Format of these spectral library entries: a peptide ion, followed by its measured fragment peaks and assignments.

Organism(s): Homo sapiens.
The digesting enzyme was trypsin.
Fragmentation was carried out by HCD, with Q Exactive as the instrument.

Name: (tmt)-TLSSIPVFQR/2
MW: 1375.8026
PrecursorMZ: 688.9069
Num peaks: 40
120.081 39 Imm-F
158.092 12 y1-NH3
169.133 22 internal-PV-CO
175.119 64 y1
176.159 13
188.159 12
197.128 23 internal-PV
230.170 92 cleaved tag
248.180 53
276.134 25 internal-FQ
286.150 19 y2-NH3
287.190 13
303.223 27 a1
331.217 53 b1
344.196 13 internal-PVF
376.275 13
416.192 17
433.220 26 y3-NH3
444.301 25 b2
472.256 16 internal-PVFQ
531.333 30 b3
590.371 15 a4
600.355 39 b4-H2O
618.365 100 b4
629.339 32 y5-NH3
646.366 46 y5
666.894 11
679.904 11 parent-H2O 2+
703.453 29 a5
713.438 25 b5-H2O
731.449 100 b5
846.478 17 y7
927.570 24 b7
933.513 37 y8
1046.597 37 y9
1147.645 22
1201.668 11
1218.683 64
1219.682 80
1222.689 72
Match confidence: near certain

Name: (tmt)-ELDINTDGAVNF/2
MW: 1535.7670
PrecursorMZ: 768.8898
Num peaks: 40
120.081 14 Imm-F
166.086 6 y1
198.088 5
200.071 12
214.119 6 internal-VN
221.092 9
230.170 37 cleaved tag
234.124 5
245.092 4
246.076 15
248.181 8
263.102 11 y2-NH3
274.103 6 internal-TDG
280.129 8 y2
329.239 6
331.218 5 a1
343.254 6
347.708 5
359.213 15 b1
376.275 12
404.729 10
442.323 8
449.247 7
458.253 5
472.297 13 b2
506.775 7
535.272 11
535.765 7
586.322 4
587.324 100 b3
598.376 5
700.408 42 b4
814.451 38 b5
891.532 4
915.501 5 b6
1030.525 14 b7
1087.547 23 b8
1130.588 13 a9
1158.585 16 b9
1379.813 4
Match confidence: near certain

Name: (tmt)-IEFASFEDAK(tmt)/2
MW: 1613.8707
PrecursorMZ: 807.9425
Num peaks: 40
120.081 11 Imm-F
136.076 5
173.150 7
175.119 5
176.159 4
186.153 6
188.160 6
215.140 4
229.166 5
230.170 100 cleaved tag
248.181 27
315.259 25 a1
343.254 24 b1
376.276 28 y1
444.302 9 a2
447.313 59 y2
472.297 37 b2
562.340 11 y3
591.370 9 a3
619.366 18 b3
662.410 4 a4
690.403 17 b4
691.379 6 y4
759.419 5 b5-H2O
777.434 13 b5
824.969 4
838.451 7 y5
906.498 4 b6-H2O
924.501 6 b6
925.483 14 y6
996.521 9 y7
1053.546 7 b7
1143.586 10 y8
1168.571 24 b8
1272.632 12 y9
1385.717 5
1456.748 8
1457.756 11
1459.760 7
1460.754 18
Match confidence: near certain

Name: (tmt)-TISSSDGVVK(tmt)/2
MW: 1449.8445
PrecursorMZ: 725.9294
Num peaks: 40
173.150 5
175.156 5
176.160 5
186.153 4
188.160 6
230.170 100 cleaved tag
248.180 11
287.191 5
303.223 17 a1
331.218 37 b1
358.228 11
376.276 64 y1
416.307 12 a2
444.302 24 b2
475.344 32 y2
531.332 17 b3
539.338 18
586.341 13
618.364 6 b4
631.435 51 y4
693.411 12
705.395 5 b5
716.924 13 parent-H2O 2+
751.418 5
820.425 46 b6
833.493 5 y6
853.962 3
877.444 28 b7
920.525 16 y7
948.519 15 a8
976.516 30 b8
1007.556 19 y8
1075.582 13 b9
1120.638 12 y9
1133.557 3
1221.689 10
1276.693 3
1292.730 19
1293.726 22
1296.733 25
Match confidence: near certain